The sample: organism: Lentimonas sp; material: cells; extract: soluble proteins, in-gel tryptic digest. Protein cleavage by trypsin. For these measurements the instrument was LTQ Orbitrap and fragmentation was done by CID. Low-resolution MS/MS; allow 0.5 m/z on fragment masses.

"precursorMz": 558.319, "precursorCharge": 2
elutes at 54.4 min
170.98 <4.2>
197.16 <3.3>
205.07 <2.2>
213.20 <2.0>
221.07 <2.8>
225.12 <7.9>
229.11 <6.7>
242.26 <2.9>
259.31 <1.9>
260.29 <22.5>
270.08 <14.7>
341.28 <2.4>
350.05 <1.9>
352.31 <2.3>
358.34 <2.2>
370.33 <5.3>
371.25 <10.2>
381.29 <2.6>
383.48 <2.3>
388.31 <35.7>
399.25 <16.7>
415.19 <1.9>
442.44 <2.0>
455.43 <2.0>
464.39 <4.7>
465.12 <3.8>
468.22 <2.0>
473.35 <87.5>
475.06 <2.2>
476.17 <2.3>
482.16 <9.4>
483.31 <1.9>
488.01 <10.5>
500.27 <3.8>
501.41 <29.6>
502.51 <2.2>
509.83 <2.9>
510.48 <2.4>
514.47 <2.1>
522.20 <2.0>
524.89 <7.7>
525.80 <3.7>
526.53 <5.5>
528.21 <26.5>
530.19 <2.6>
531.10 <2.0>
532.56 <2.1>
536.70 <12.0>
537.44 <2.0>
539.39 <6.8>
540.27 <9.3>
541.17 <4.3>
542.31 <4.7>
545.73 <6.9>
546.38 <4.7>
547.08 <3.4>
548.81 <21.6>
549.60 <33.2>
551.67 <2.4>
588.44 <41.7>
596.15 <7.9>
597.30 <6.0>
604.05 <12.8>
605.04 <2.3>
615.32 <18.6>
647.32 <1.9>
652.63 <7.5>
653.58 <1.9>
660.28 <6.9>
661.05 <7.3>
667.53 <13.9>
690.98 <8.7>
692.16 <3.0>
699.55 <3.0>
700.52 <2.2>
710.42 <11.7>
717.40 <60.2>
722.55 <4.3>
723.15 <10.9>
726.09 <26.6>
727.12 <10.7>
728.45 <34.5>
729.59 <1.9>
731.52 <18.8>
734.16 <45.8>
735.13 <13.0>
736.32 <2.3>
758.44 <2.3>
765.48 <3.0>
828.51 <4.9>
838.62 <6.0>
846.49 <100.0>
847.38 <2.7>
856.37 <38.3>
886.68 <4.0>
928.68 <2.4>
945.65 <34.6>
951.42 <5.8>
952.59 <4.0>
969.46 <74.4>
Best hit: GLVEESLQIK (0.99)
Mods: none
Elemental formula: C49H86N12O17
Theoretical neutral mass: 1114.6234 Da
Matched intensity: 61%
Cleavages seen: 8 of 9
Observed mass: 1114.623 Da
Residues whose order the peaks leave open: G1-L2
Ions assigned: 260.29 is y2, 270.08 is b3, 370.33 is y3-18, 371.25 is a4 or y3-17, 381.29 is b4-18, 388.31 is y3, 399.25 is b4, 473.35 is y8(2+), 500.27 is a5, 501.41 is y4, 502.51 is y4+i, 528.21 is b5, 549.60 is prec-18(2+), 588.44 is y5, 615.32 is b6, 710.42 is b7-18, 717.40 is y6, 728.45 is b7, 729.59 is b7+i, 846.49 is y7, 847.38 is y7+i, 856.37 is b8, 945.65 is y8, 969.46 is b9